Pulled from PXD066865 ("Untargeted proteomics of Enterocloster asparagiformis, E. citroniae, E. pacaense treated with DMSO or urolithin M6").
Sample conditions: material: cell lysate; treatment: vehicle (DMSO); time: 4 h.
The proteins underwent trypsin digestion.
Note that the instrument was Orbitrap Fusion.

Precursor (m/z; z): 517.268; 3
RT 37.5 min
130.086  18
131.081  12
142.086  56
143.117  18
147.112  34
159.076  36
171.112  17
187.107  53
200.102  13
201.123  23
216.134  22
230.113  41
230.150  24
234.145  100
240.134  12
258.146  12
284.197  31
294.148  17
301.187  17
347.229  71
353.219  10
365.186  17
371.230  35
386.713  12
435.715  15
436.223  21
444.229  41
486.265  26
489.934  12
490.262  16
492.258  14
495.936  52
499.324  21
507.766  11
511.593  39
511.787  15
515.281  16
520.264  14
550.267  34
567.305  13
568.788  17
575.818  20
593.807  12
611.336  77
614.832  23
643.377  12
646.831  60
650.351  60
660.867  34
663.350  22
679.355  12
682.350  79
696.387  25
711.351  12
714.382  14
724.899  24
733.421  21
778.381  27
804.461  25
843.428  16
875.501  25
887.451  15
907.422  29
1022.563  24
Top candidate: K(cm)AGVTKEDINAAM(ox)K
Reliability: 0.75
Other contenders: -
Observed mass: 1548.782 Da
Fragment ions: 130.086 (y1-NH3+), 147.112 (y1+), 230.150 (a2+), 240.134 (b2-H2O+), 258.146 (b2+), 294.148 (y2+), 301.187 (y3-CH4SO+), 365.186 (y3+), 386.713 (b7++), 435.715 (b8-NH3++), 436.223 (y4+), 444.229 (b8++), 486.265 (y5-CH4SO+), 492.258 (b9-NH3++), 495.936 (precursor-CH4SO+++), 511.593 (precursor-NH3+++), 515.281 (b5+), 550.267 (y5+), 568.788 (y10++), 614.832 (y12-CH4SO++), 643.377 (b6+), 646.831 (y12++), 650.351 (y13-CH4SO++), 663.350 (y6+), 682.350 (y13++), 714.382 (y7-CH4SO+), 778.381 (y7+), 843.428 (y8-CH4SO+), 887.451 (b8+), 907.422 (y8+)